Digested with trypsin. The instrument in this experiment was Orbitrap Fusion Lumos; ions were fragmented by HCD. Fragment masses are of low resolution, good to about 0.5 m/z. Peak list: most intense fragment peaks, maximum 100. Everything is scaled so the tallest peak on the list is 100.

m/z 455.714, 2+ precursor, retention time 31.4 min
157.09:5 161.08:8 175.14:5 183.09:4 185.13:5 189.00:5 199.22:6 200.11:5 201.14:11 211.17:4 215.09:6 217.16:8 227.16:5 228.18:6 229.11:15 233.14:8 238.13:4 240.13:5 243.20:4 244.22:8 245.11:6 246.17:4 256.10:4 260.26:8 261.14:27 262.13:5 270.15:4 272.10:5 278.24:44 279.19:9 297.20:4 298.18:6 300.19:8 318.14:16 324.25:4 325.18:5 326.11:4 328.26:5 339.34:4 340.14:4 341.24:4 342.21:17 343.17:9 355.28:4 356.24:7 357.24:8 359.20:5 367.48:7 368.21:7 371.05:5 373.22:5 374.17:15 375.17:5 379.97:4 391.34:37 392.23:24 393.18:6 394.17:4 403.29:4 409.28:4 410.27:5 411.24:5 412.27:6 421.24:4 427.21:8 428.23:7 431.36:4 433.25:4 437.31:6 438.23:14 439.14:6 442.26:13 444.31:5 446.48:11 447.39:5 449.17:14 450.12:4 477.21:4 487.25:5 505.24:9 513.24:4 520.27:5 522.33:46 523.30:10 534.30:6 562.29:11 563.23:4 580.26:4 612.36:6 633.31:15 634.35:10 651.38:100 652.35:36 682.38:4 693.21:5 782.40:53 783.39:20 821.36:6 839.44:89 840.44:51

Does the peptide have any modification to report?
No modification to report.

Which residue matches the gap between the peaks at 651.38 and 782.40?
Observed difference: 131.02. Matching residue: methionine (M). Residue mass: 131.04.

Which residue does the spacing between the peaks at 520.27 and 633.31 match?
Observed difference: 113.04. Matching residue: leucine or isoleucine (L/I). Residue mass: 113.08.

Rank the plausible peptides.
AGMEMIMK
ID confidence: 0.99
Alternatives: none in contention

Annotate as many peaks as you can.
278.24 y2 +MK
391.34 y3 +I
522.33 y4 +M
651.38 y5 +E
782.40 y6 +M
839.44 y7 +G
520.27 b5
633.31 b6 +I
261.14 y2-NH3
374.17 y3-NH3
375.17 y3-NH3 isotope
523.30 y4 isotope
652.35 y5 isotope
783.39 y6 isotope
840.44 y7 isotope

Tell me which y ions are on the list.
y2, y3, y4, y5, y6 and y7.

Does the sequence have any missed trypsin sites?
The peptide contains none.